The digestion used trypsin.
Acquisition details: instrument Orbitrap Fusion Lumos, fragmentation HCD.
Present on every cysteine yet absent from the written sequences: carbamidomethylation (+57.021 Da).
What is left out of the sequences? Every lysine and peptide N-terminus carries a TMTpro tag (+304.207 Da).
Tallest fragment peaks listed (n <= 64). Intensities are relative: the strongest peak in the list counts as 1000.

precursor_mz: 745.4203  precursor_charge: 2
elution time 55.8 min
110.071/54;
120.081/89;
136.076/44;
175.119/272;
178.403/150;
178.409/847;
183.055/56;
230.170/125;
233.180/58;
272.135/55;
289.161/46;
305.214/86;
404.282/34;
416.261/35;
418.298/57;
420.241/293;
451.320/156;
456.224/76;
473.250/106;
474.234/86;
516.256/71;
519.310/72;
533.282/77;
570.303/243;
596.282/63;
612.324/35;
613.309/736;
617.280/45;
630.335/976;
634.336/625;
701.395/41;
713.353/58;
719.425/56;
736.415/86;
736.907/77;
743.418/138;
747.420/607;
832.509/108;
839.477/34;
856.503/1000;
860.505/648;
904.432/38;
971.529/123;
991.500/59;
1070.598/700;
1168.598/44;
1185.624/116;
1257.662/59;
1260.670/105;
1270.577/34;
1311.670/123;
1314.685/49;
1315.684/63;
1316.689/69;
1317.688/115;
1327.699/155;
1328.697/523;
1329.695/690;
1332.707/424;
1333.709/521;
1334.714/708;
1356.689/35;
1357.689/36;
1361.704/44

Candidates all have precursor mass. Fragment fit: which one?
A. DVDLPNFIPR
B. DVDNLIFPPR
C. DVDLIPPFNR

The answer is C.

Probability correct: 99%
Fragment matches:
* 120.081 = imm. F
* 175.119 = y1
* 272.135 = y2-NH3
* 289.161 = y2
* 305.214 = whole tag
* 420.241 = b1
* 456.224 = int(PPFN)
* 516.256 = y4-NH3
* 519.310 = b2
* 533.282 = y4
* 613.309 = y5-NH3
* 630.335 = y5
* 634.336 = b3
* 719.425 = a4
* 736.415 = precursor-H2O^2
* 736.907 = precursor-NH3^2
* 743.418 = y6
* 747.420 = b4
* 832.509 = a5
* 839.477 = y7-NH3
* 856.503 = y7
* 860.505 = b5
* 971.529 = y8
* 1070.598 = y9